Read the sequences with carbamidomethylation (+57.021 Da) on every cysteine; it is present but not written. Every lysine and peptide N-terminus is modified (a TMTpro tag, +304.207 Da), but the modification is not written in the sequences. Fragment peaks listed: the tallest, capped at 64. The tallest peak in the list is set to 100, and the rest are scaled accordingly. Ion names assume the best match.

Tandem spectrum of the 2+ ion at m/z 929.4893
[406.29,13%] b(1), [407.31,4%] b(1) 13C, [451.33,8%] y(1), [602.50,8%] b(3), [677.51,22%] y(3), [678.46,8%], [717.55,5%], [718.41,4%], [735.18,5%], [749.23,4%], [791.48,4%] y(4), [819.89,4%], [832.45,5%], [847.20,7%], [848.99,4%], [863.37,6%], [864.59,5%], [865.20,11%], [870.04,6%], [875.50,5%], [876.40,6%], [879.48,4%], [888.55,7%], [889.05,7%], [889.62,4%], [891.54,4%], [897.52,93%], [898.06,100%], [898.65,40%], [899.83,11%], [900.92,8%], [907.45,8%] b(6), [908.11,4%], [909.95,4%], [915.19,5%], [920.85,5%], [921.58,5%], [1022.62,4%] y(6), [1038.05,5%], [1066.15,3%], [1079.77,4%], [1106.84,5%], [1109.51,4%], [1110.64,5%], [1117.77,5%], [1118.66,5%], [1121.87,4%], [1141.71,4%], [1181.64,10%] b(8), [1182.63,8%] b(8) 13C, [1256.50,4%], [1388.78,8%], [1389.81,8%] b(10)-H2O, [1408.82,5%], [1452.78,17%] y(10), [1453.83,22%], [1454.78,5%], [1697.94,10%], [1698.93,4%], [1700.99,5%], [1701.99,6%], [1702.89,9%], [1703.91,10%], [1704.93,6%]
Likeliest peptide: TPVM[Oxidation]SACNPEK
ID confidence: 99%
Formula: C66[13C]14H134N16[15N]4O25S2
Calculated mass: 1856.9622 Da
Precursor error: +1.0 ppm
Matched intensity: 18%
Cleavages seen: 7 of 10
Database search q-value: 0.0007
From protein: Uncharacterized protein (LOC709999, A0A1D5R6E7)
Protein positions: 667-677

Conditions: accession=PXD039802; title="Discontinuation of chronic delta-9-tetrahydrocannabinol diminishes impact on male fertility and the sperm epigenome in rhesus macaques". Species: Macaca mulatta. Sample details: run type: fraction series; material: seminal fluid; mixed conditions: pre-THC, moderate THC, heavy THC and post-discontinuation samples plus pooled reference. Proteolysis was carried out with trypsin. Acquired on Orbitrap Fusion. Fragments were measured at unit resolution, so match them within 0.5 m/z.